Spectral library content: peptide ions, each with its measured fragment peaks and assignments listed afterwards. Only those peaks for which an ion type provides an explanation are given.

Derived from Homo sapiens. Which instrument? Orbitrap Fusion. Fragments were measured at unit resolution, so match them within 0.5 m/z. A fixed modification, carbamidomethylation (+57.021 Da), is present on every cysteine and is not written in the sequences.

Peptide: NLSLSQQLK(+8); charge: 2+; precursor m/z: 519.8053
155.1;272 (y1) / 200.2;999 (a2) / 211.1;67 (b2-NH3) / 228.1;254 (b2) / 268.1;87 (y2)
297.2;97 (b3-H2O or y5-H2O++) / 379.3;108 (y3-NH3) / 396.2;104 (y3) / 506.3;59 (y4-H2O) / 507.4;63 (y4-NH3)
611.3;263 (y5) / 612.3;112 (y5 13C) / 724.4;182 (y6) / 725.4;62 (y6 13C) / 793.4;59 (y7-H2O)
811.4;565 (y7) / 812.5;217 (y7 13C)
Conf.: 99%

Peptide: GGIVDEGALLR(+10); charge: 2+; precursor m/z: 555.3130
185.1;290 (y1) / 200.1;77 (a3) / 228.1;421 (b3) / 298.2;61 (y2) / 310.2;206 (b4-NH3)
411.3;85 (y3) / 482.4;84 (y4) / 539.3;446 (y5) / 540.3;128 (y5 13C) / 553.3;71 (b6-H2O)
650.4;89 (y6-H2O) / 668.4;513 (y6) / 669.4;162 (y6 13C) / 783.4;999 (y7) / 784.4;464 (y7 13C)
882.5;510 (y8) / 883.4;247 (y8 13C)
Conf.: 99%